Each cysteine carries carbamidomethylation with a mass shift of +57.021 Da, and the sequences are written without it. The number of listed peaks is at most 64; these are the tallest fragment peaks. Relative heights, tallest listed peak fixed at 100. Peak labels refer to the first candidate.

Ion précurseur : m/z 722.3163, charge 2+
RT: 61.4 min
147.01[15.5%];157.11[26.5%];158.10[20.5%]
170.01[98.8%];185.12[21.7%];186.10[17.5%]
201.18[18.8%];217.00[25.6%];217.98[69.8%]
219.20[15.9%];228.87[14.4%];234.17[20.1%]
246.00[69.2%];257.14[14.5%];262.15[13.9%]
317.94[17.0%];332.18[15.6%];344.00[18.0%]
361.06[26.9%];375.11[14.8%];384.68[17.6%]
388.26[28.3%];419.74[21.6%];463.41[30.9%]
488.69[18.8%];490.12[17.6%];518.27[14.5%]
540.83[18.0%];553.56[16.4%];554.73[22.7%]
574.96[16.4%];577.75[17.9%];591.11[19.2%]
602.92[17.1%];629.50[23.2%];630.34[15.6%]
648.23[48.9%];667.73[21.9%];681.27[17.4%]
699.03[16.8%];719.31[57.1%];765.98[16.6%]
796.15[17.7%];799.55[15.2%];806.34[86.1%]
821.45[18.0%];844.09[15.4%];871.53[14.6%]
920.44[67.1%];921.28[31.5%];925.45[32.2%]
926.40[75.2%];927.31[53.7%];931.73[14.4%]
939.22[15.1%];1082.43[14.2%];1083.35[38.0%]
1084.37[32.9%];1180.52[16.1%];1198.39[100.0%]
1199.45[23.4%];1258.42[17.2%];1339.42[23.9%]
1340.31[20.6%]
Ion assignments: 147.01 [y1 +K], 388.26 [y4 +GAL], 648.23 [y6 +ME], 719.31 [y7 +A], 806.34 [y8 +S], 920.44 [y9 +N], 1083.35 [y10 +Y], 1198.39 [y11 +D], 246.00 [b2 +NM], 361.06 [b3 +D], 796.15 [b7], 344.00 [b3-NH3], 217.98 [a2], 921.28 [y9 isotope], 1084.37 [y10 isotope], 1199.45 [y11 isotope]
Putative peptide: NMDYNSAMEGALK
Reliability: confident
Lower-ranked matches: -
Monoisotopic mass: 1442.6170 Da
Error: +0.7 ppm
Matched intensity: 41%
From protein: Glutamine--fructose-6-phosphate aminotransferase [isomerizing] (glmS, D6GSZ2)
Location: 473-485
Measured neutral mass: 1442.618 Da
Residues the ladder does not order: N1-M2, M8-E9, G10-L12

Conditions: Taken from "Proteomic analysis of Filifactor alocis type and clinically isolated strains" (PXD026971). Sample source (organism): Filifactor alocis. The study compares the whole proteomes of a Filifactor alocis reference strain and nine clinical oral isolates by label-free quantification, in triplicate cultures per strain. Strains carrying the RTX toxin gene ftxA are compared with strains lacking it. The sample: material: cells; medium: fastidious anaerobe agar; time: 3 days; extract: tryptic digest (PreOmics iST). Proteins were digested with trypsin. Fragment spectra were generated by HCD and measured on Orbitrap Fusion. Expect fragment mass errors of up to 0.5 m/z.